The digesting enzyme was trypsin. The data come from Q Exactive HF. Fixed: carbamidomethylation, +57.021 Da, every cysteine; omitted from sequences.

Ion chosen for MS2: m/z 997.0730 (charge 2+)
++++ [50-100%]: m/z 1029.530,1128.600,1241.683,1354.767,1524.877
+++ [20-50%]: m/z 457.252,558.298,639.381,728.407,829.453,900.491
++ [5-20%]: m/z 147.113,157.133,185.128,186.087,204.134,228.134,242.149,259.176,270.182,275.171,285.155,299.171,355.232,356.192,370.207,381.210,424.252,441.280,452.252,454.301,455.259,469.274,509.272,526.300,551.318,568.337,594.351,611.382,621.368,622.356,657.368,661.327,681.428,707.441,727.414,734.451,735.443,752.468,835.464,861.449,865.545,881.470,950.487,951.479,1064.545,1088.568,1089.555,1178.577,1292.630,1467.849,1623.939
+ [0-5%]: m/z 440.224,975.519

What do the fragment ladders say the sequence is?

The precursor's neutral mass is 1992.131 Da, given m/z 997.0730 and charge 2+.

Here is the y series, read from the C-terminus and starting from water plus a proton (19.018):
y? 457.252: +438.234 = an unread stretch
y? 558.298: +101.046 = T
y? 657.368: +99.070 = V
y? 728.407: +71.039 = A
y? 829.453: +101.046 = T
y? 900.491: +71.038 = A
y? 1029.530: +129.039 = E
y? 1128.600: +99.070 = V
y? 1241.683: +113.083 = L/I
y? 1354.767: +113.084 = L/I
y? 1467.849: +113.082 = L/I
y? 1524.877: +57.028 = G
y? 1623.939: +99.062 = V
Delta mass, final y ion to intact peptide (MH+): 369.20 = an unread stretch

The b ladder begins at 1.007 (a proton) and is read from the N-terminus:
b2 185.128: +184.121 = perhaps A + L/I (order unknown)
b3 242.149: +57.021 = G
b4 370.207: +128.058 = Q
b5 469.274: +99.067 = V
b6 526.300: +57.026 = G
b7 639.381: +113.081 = L/I
b8 752.468: +113.087 = L/I
b9 865.545: +113.077 = L/I

Putting the steps together: {184.121}GQVGLLLVEATAVT{438.234}. This is not a full sequence. Any L could be I.

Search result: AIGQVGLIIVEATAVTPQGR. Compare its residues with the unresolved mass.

- AI: calculated 184.121, observed 184.121
- PQGR: calculated 438.234, observed 438.234
The whole peptide comes to 1992.137 Da, against 1992.131 measured.

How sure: very high
Interpreted peaks: {"a2": 157.13, "b2": 185.13, "int. GQ": 186.09, "int. QV": 228.13, "b3": 242.15, "int. VGL": 270.18, "int. GQV": 285.16, "int. IGQ": 299.17, "b4": 370.21, "y4-NH3": 440.22, "a5": 441.28, "b5-NH3": 452.25, "y4": 457.25, "b5": 469.27, "b6-NH3": 509.27, "b6": 526.30, "y5": 558.30, "b7-H2O": 621.37, "b7-NH3": 622.36, "b7": 639.38, "y6": 657.37, "y7": 728.41, "b8-H2O": 734.45, "b8-NH3": 735.44, "b8": 752.47, "y8": 829.45, "b9": 865.55, "y9": 900.49, "y10": 1029.53, "y11": 1128.60, "y12": 1241.68, "y13": 1354.77, "y14": 1467.85, "y15": 1524.88, "y16": 1623.94}